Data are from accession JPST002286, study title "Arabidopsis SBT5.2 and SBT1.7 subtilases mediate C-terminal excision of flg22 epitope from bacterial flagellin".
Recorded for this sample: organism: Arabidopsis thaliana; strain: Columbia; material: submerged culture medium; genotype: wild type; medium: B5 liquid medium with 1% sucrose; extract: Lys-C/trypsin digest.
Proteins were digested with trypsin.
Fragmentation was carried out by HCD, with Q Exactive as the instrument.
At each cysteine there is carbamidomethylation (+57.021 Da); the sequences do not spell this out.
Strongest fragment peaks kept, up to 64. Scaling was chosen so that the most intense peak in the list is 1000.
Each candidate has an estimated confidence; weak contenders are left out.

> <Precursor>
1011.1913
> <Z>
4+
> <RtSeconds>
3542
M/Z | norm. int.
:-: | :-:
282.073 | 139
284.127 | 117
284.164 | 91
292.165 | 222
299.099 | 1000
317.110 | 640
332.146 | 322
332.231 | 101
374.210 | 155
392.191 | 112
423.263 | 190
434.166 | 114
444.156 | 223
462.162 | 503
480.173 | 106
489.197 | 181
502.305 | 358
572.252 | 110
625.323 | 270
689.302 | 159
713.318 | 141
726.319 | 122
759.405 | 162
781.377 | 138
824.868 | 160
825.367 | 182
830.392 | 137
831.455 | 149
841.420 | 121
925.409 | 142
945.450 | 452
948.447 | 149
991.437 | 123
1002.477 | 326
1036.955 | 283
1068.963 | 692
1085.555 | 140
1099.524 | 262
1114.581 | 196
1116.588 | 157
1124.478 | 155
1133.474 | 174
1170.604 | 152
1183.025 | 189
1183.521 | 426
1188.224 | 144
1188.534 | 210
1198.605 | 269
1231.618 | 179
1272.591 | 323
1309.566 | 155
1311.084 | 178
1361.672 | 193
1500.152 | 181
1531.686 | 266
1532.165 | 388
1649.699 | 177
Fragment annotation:
mz,ion
423.263,y3
625.323,y5
824.868,y13^2+
1068.963,y17^2+
1133.474,y18^2+
1183.025,y19^2+
1309.566,y22^2+
1188.224,y30^3+
317.110,b3
480.173,b4
1036.955,y17-64^2+
1124.478,y18-18^2+
299.099,b3-18
462.162,b4-18
830.392,b15-18^2+
1188.534,b21-18^2+
284.127,internal PAD
374.210,internal YPL
444.156,internal PADC
489.197,internal PEFD
502.305,internal PLYK
825.367,y13^2+ isotope
1183.521,y19^2+ isotope
Assignment: DNSYPLYKPADCPGVVEPEFDCQM(ox)YGRPDSDYLK
Match probability: 0.90
Lower-ranked matches: none
Modified residues: oxidation on M24
Calculated monoisotopic mass: 4040.7543 Da
Intensity explained: 51%
Bonds covered: 9 of 33
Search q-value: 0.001
Observed mass: 4040.736 Da
Order not fixed by the main ion series: D1-S3, P5-C12, P13-V15, P18-D21, C22-D29, S30-D31, Y32-K34